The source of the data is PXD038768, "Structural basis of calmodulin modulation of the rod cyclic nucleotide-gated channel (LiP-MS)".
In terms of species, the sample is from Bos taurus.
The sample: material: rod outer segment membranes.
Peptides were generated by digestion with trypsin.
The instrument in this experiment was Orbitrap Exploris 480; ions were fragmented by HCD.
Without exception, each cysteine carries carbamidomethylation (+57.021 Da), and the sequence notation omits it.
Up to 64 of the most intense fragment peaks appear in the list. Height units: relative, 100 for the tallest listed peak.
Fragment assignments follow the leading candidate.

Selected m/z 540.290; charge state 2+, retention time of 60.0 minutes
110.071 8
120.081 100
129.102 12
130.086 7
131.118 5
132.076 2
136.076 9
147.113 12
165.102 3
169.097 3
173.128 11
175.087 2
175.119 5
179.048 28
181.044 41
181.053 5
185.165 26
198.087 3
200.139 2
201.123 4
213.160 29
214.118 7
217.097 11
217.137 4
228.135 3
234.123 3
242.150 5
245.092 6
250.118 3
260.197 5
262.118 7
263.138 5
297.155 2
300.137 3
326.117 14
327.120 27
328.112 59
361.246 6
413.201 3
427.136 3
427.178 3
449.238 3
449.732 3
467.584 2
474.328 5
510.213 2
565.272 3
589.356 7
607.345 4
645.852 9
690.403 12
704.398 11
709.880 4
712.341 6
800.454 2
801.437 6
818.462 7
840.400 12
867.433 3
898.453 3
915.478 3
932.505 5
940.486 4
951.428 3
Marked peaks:
120.081: F immonium
129.102: y1-H2O
130.086: y1-NH3
147.113: y1
234.123: a2
245.092: b2-NH3
260.197: y2
262.118: b2
361.246: y3
474.328: y4
589.356: y5
690.403: y6
800.454: y7-H2O
801.437: y7-NH3
818.462: y7
915.478: y8-NH3
932.505: y8
First choice: FNQTDLTIK (prob. 99%)
PTMs: none
Chemical formula: C48H78N12O16
Calculated monoisotopic mass: 1078.5659 Da
Intensity explained: 34%
Backbone bonds with an ion: 8 of 8
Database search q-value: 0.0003
Residues whose order the peaks leave open: none